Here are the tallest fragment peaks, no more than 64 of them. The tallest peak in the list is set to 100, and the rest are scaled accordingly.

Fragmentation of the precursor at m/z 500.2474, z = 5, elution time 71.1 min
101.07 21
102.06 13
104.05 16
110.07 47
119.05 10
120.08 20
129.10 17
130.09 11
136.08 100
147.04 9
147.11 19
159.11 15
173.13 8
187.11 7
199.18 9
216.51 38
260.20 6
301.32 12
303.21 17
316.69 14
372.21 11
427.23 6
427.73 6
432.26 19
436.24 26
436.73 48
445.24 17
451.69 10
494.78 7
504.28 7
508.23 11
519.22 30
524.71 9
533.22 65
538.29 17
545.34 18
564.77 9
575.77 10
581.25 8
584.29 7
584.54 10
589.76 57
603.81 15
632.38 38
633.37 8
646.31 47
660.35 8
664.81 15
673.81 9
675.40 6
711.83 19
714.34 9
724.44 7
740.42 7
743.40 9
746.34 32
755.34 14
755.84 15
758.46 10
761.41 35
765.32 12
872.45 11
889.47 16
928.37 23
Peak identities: y1 = 147.11, y2 = 303.21, y3 = 432.26, y4 = 545.34, y5 = 632.38, y5++ = 316.69, y6 = 761.41, y7 = 889.47, y7++ = 445.24, y8++ = 494.78, y9++ = 538.29, y10++ = 603.81, y11++ = 660.35, b6 = 765.32, b7 = 928.37, b8++ = 533.22, b9++ = 589.76, b10++ = 646.31, b11++ = 711.83, b12++ = 755.34, y1-H2O = 129.10, y1-NH3 = 130.09, y6-H2O = 743.40, y6-H2O++ = 372.21, y7-NH3 = 872.45, y7-H2O++ = 436.24, y7-NH3++ = 436.73, b8-NH3++ = 524.71, b9-NH3++ = 581.25, b12-H2O++ = 746.34, int SV-CO = 159.11, int SV = 187.11, imm(Q) = 101.07, imm(E) = 102.06, imm(M) = 104.05, imm(H) = 110.07, imm(Y) = 136.08, b12++ M+1 = 755.84
Best hit: YERDSNYHLLMSVQESLERK - 99%
Mods: none | Intensity explained: 75% | Source protein: Glutamate dehydrogenase 1, mitochondrial (Glud1, P26443) | Species: Mus musculus | Precursor neutral mass: 2496.201 Da | Order not fixed by the main ion series: Y1-N6

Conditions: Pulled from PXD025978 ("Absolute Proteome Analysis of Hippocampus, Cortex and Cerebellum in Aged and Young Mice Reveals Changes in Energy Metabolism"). The sample was prepared from Mus musculus. Recorded for this sample: strain: C57BL/10J; extract: SDS lysate, MED FASP LysC and trypsin digest. The peptides result from digestion with trypsin. Tandem mass spectra were obtained on Q Exactive HF by means of HCD fragmentation.